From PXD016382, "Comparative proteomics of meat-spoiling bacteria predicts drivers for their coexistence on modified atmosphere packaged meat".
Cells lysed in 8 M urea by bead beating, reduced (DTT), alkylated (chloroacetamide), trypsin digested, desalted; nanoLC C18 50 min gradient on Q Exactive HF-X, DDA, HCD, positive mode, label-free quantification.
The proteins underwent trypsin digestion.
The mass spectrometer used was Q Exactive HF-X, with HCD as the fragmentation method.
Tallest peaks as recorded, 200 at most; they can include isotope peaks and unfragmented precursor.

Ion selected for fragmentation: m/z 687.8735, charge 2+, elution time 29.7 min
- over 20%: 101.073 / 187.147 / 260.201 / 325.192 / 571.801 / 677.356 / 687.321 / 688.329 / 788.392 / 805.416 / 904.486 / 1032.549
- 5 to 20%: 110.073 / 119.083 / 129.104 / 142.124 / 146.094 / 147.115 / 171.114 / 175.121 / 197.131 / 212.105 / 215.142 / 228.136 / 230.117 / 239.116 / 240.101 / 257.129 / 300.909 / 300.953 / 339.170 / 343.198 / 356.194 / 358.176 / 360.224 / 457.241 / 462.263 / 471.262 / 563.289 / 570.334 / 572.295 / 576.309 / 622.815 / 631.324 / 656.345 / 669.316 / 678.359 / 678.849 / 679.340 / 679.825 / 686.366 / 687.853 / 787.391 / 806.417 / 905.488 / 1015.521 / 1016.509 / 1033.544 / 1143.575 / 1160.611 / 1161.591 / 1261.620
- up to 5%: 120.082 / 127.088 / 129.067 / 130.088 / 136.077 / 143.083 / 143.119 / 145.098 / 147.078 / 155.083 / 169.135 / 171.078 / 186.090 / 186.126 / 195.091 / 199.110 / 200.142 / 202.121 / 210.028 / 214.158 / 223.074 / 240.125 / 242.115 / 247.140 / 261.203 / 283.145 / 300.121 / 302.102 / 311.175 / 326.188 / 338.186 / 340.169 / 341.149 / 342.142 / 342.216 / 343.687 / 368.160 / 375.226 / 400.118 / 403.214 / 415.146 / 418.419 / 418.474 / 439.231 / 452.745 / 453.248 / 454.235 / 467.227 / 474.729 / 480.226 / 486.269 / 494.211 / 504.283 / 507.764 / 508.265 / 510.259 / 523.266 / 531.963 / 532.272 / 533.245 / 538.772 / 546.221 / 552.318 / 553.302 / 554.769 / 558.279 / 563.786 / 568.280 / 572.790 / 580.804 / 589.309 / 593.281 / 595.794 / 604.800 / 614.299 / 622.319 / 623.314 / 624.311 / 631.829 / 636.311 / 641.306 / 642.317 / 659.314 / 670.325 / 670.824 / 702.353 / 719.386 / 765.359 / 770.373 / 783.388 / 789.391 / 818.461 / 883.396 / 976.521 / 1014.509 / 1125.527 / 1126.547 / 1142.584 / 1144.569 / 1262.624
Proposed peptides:
#1 ITQQVQTNSDLK [firm, 99%]
Calculated monoisotopic mass: 1373.7151 Da
Bonds covered: 11 of 11
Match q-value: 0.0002
Source protein: Cell division protein FtsL (ftsL, A0A1D2K7C5)
Position in protein: 80-91
Observed mass: 1373.732 Da
Order not fixed by the main ion series: none
Marked peaks: 147.12: y1+ +K; 260.20: y2+ +L; 375.23: y3+ +D; 462.26: y4+ +S; 576.31: y5+ +N; 677.36: y6+ +T; 805.42: y7+ +Q; 403.21: y7++; 904.49: y8+ +V; 452.75: y8++; 1032.55: y9+ +Q; 1160.61: y10+ +Q; 580.80: y10++; 631.32: y11++ +T; 215.14: b2+ +IT; 343.20: b3+ +Q; 471.26: b4+ +Q; 570.33: b5+ +V; 129.10: y1-H2O+; 130.09: y1-NH3+; 787.39: y7-H2O+; 788.39: y7-NH3+; 1015.52: y9-NH3+; 507.76: y9-H2O++; 1142.58: y10-H2O+; 1143.58: y10-NH3+; 571.80: y10-H2O++; 572.30: y10-NH3++; 622.32: y11-H2O++; 622.82: y11-NH3++; 197.13: b2-H2O+; 325.19: b3-H2O+; 453.25: b4-H2O+; 454.24: b4-NH3+; 552.32: b5-H2O+; 553.30: b5-NH3+; 187.15: a2+; 200.14: int(QV-CO); 202.12: int(TQ-CO); 212.11: int(TQ-H2O); 228.14: int(QV); 230.12: int(TQ); 257.13: int(QQ); 340.17: int(TQQ-H2O); 358.18: int(TQQ); 101.07: imm(Q); 261.20: y2+ M+1; 508.27: y9-H2O++ M+1; 623.31: y11-NH3++ M+1; 631.83: y11++ M+1; 678.36: y6+ M+1; 789.39: y7-NH3+ M+1; 806.42: y7+ M+1; 905.49: y8+ M+1; 1033.54: y9+ M+1; 1144.57: y10-NH3+ M+1